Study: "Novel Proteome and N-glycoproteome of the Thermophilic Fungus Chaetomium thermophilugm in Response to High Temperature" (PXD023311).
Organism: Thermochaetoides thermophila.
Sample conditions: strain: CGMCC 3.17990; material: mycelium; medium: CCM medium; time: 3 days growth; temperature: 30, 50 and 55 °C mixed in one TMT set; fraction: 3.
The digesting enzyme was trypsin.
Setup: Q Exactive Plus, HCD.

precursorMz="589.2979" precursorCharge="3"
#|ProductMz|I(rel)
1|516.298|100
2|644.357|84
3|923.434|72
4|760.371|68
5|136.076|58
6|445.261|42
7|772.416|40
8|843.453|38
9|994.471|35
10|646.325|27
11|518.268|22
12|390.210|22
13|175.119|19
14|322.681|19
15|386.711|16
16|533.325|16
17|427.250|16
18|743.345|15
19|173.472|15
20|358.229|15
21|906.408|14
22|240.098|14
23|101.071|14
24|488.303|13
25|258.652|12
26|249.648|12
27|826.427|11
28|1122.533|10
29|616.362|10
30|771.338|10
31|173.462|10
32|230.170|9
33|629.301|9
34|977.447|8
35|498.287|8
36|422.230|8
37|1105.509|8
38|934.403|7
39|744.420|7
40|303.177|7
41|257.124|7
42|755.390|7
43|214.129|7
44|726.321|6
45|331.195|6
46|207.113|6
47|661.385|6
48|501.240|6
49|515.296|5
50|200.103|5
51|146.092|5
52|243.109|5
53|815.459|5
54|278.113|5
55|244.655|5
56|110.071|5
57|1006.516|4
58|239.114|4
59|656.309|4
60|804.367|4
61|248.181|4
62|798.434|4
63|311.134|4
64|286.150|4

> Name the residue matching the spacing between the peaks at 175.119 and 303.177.
The interval measures 128.058 and matches glutamine (Q), residue mass 128.059.

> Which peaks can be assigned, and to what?
imm Q at 101.07, imm Y at 136.08, y1 at 175.12, internal AQ at 200.10, cleaved tag at 230.17, internal NQ at 243.11, internal QQ at 257.12, internal YN at 278.11, y2-NH3 at 286.15, y2 at 303.18, b1 at 358.23, y3 at 390.21, b2-H2O at 427.25, b2 at 445.26, a3 at 488.30, b3-H2O at 498.29, y4-NH3 at 501.24, b3 at 516.30, y4 at 518.27, a4 at 616.36, y5-NH3 at 629.30, b4 at 644.36, y5 at 646.33, y6-NH3 at 743.35, a5 at 744.42, b5-NH3 at 755.39, y6 at 760.37, b5 at 772.42, a6 at 815.46, b6-NH3 at 826.43, b6 at 843.45, y7-NH3 at 906.41, y7 at 923.43, y8-NH3 at 977.45, y8 at 994.47, b7 at 1006.52, y9-NH3 at 1105.51, y9 at 1122.53

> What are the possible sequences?
(tmt)-QSAQQAYNQQSQR
Reliability: 0.99

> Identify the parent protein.
LysM domain-containing protein (CTHT_0025200, G0S5W8, Chaetomium thermophilum), residues 17 to 29.